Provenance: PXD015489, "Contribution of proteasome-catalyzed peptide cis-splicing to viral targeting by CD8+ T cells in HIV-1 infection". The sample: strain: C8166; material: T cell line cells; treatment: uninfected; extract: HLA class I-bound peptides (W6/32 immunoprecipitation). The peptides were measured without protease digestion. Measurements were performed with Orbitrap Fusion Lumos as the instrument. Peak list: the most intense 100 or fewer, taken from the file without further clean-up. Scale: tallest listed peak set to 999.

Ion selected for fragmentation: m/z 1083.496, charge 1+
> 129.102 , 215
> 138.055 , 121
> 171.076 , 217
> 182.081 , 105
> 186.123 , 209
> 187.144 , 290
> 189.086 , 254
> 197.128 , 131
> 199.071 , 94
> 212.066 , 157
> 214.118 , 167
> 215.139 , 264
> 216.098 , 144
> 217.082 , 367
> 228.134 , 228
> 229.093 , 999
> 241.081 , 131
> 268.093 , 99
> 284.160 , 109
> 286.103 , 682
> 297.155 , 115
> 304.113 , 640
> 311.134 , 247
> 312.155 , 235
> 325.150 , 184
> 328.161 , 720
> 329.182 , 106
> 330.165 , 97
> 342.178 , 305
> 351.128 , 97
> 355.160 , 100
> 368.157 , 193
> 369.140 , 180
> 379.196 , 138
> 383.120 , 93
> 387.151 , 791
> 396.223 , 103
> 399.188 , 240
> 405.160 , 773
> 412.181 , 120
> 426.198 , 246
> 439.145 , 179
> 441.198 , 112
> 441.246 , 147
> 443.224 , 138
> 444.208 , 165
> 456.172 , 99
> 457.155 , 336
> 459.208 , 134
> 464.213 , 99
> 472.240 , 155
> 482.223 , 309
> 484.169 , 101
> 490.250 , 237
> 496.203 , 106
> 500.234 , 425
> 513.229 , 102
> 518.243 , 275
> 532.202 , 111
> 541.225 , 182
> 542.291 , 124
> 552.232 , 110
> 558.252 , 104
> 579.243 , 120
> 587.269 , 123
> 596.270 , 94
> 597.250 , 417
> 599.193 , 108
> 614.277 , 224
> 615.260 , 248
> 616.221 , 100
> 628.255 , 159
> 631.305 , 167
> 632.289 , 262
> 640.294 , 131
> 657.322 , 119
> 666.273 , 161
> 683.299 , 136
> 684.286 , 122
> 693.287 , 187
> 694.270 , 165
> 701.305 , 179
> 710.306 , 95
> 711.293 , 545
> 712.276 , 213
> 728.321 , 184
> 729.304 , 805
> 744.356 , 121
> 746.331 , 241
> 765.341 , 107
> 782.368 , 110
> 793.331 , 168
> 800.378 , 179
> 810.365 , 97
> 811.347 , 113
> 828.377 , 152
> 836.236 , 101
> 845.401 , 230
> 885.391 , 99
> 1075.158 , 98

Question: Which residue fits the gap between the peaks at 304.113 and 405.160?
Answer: Peak-to-peak difference 101.047; matches threonine (T), residue mass 101.048.

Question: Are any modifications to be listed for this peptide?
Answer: No modification to report.

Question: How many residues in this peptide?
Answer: It has 10 residues.

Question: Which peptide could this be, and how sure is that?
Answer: TSDTLNNVGY
Match confidence: high
Competing matches: none

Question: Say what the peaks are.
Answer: y1 (182.081) | b2 (189.086) | b3 (304.113) | internal-DTL-H2O (312.155) | internal-NNV (328.161) | internal-TLN (329.182) | internal-DTL (330.165) | internal-LNN (342.178) | b4 (405.160) | internal-LNNV (441.246) | internal-TLNN (443.224) | internal-DTLN (444.208) | a5 (490.250) | b5-H2O (500.234) | b5 (518.243) | b6-H2O (614.277) | b6-NH3 (615.260) | b6 (632.289) | b7-H2O (728.321) | b7-NH3 (729.304) | b7 (746.331) | b8-NH3 (828.377) | b8 (845.401) | b9-NH3 (885.391)

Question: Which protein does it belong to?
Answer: Leucine-rich repeat flightless-interacting protein 1 (LRRFIP1, Q32MZ4), residues 265 to 274.

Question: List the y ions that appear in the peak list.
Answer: y1.